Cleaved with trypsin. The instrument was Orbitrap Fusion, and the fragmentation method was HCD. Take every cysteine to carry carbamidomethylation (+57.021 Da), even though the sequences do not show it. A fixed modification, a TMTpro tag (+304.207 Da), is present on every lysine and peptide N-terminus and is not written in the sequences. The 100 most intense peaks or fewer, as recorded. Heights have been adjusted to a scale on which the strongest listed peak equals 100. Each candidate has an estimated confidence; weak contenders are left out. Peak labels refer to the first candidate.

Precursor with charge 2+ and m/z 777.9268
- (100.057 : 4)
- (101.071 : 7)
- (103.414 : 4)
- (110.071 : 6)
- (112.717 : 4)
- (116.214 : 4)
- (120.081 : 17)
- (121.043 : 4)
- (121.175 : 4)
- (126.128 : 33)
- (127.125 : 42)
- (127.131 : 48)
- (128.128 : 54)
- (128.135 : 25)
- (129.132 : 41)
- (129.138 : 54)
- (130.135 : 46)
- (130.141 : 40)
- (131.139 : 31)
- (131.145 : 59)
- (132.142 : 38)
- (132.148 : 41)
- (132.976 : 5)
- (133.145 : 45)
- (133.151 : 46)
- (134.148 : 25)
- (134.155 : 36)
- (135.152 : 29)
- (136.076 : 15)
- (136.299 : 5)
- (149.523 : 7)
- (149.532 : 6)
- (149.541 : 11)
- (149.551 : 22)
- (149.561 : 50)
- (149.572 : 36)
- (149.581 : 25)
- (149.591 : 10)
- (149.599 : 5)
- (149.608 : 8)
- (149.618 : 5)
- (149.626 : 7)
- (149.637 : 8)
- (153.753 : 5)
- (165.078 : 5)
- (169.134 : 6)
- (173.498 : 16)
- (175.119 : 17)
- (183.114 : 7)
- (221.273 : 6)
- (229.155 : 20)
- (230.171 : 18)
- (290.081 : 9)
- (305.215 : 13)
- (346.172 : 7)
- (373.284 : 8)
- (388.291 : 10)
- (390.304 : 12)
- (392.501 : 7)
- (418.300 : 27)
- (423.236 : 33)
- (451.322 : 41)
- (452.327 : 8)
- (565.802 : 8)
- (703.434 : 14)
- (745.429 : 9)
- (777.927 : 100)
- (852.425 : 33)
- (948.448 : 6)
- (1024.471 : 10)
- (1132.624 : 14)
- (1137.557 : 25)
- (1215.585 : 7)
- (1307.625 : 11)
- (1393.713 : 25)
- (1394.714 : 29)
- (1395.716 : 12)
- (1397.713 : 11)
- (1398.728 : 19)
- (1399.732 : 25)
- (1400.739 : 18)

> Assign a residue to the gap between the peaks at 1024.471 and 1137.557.
The gap comes to 113.086. The residue that fits is leucine or isoleucine (L/I), residue mass 113.084.

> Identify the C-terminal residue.
Arginine, symbol R.

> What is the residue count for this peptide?
The peptide is 11 residues long.

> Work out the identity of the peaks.
p^2 777.93
reporter ion 131.15
reporter ion 128.13
reporter ion 129.14
reporter ion 127.13
reporter ion 130.14
reporter ion 133.15
reporter ion 133.15
reporter ion 127.13
reporter ion 132.15
reporter ion 129.13
reporter ion 130.14
reporter ion 132.14
reporter ion 134.16
y3 423.24
reporter ion 126.13
y7 852.43
reporter ion 131.14
reporter ion 135.15
b1 418.30
y10 1137.56
reporter ion 134.15
reporter ion 128.14
immonium F 120.08
y1 175.12
b4 703.43
b8 1132.62
tag ion 305.22
a1 390.30
y9 1024.47

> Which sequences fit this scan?
ILGDINSDFTR
ID confidence: 99%
Next best: none found

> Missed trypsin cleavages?
None.

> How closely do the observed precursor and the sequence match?
Error +1.1 ppm vs. calculated m/z 777.9260.